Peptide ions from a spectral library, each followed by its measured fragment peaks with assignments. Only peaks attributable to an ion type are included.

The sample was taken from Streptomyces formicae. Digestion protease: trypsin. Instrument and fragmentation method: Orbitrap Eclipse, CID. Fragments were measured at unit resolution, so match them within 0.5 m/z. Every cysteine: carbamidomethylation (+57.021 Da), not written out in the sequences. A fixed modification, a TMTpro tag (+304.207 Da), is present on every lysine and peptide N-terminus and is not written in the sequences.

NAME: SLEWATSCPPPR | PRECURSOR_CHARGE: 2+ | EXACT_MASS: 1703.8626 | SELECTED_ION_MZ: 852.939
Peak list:
(392.21, 19) "b1"
(449.29, 27) "y4-NH3"
(466.32, 58) "y4"
(505.25, 22) "b2"
(606.35, 11) "a3"
(626.25, 11) "y5"
(634.37, 56) "b3"
(713.22, 19) "y6"
(792.36, 10) "a4"
(814.36, 41) "y7"
(820.38, 38) "b4"
(843.86, 47) "precursor-H2O^2"
(885.36, 38) "y8"
(891.49, 31) "b5"
(992.58, 20) "b6"
(1071.45, 100) "y9"
(1072.41, 14) "y9 iso1"
(1079.52, 13) "b7"
(1200.56, 53) "y10"
(1211.64, 23) "a8"
(1221.51, 42) "b8-H2O"
(1239.57, 76) "b8"
(1313.62, 42) "y11"
(1530.77, 10) "b11"
END
Confidence in the match: confident